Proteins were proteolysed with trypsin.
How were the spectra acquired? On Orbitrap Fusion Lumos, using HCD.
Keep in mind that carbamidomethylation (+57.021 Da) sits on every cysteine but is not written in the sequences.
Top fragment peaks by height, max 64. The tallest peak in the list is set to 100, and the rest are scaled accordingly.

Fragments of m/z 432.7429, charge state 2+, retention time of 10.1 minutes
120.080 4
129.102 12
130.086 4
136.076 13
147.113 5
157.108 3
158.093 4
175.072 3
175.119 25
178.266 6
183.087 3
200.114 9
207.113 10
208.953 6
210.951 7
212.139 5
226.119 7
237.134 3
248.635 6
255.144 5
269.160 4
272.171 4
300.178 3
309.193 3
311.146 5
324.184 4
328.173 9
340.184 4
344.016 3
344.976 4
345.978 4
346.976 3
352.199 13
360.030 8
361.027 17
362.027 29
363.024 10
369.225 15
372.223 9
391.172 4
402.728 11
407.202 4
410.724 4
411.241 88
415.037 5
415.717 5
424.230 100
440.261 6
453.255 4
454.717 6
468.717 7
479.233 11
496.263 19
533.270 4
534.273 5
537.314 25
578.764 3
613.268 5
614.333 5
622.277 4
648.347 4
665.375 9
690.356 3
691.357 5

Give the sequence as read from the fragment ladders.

With a charge of 2+, the precursor at m/z 432.7429 amounts to 863.471 Da as a neutral molecule.

The y ladder begins at 19.018 (water plus a proton) and is read from the C-terminus:
y1 175.119: +156.101 = R
y2 272.171: +97.052 = P
y3 369.225: +97.054 = P
y4 440.261: +71.036 = A
y5 537.314: +97.053 = P
y6 665.375: +128.061 = Q
Gap from the last y ion to MH+: 199.10 = a gap that could be A + Q

For the b series, read from the N-terminus and start from a proton (1.007):
b(n) 200.114: +199.107 = a gap that could be A + Q
b(n) 328.173: +128.059 = Q
b(n) 496.263: +168.090 = a gap that could be A + P
Mass difference, last b ion to MH+ minus H2O: 350.20 = a gap, left open

These singly charged ions give only part of the sequence: <199.107>QPAPPR.

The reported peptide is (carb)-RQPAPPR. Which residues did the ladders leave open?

The gap of 199.107 is (carb)-R, calculated 199.107.
The peptide's calculated mass is 863.473 Da.

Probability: 90%
Peak identities:
y1: 175.119
y2: 272.171
y3: 369.225
y4: 440.261
y5: 537.314
y5(2+): 269.160
y6: 665.375
b1: 200.114
b2: 328.173
b4: 496.263
b4(2+): 248.635
y1-H2O: 157.108
y1-NH3: 158.093
y2-NH3: 255.144
y3-NH3: 352.199
y6-NH3: 648.347
b2-NH3: 311.146
b4-NH3: 479.233
a2: 300.178
precursor-NH3(2+): 424.230
int(QP): 226.119